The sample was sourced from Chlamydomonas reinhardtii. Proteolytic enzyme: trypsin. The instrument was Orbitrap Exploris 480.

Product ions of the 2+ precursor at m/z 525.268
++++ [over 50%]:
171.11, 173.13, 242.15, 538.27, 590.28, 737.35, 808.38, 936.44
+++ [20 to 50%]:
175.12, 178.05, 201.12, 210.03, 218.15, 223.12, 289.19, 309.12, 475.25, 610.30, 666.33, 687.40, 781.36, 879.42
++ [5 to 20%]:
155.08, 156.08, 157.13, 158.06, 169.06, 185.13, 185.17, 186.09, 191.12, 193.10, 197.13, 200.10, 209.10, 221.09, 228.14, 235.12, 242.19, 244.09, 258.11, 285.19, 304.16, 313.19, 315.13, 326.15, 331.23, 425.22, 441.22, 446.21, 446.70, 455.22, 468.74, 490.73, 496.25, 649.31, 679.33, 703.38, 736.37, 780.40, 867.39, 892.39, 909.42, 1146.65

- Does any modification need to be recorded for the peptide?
  Yes, the following: deamidation on N6.

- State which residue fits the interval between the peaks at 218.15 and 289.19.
  Delta = 71.04; match: alanine (A) (residue mass 71.04).

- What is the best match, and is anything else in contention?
  LGAAFN[Deamidated]GEAAK
Chance of being right: 99%

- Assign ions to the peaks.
  218.15 = y2 +AK, 289.19 = y3 +A, 475.25 = y5 +GE, 590.28 = y6 +N[Deamidated], 737.35 = y7 +F, 808.38 = y8 +A, 879.42 = y9 +A, 936.44 = y10 +G, 171.11 = b2 +LG, 242.15 = b3 +A, 313.19 = b4 +A, 201.12 = y2-NH3, 285.19 = a4, 200.10 = internal GAA, 258.11 = internal GEA

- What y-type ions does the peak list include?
  y2, y3, y5, y6, y7, y8, y9 and y10.

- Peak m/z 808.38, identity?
  Ion: y8. m/z: 808.38. Corresponds to the last 8 residues (AFNGEAAK), charge 1+.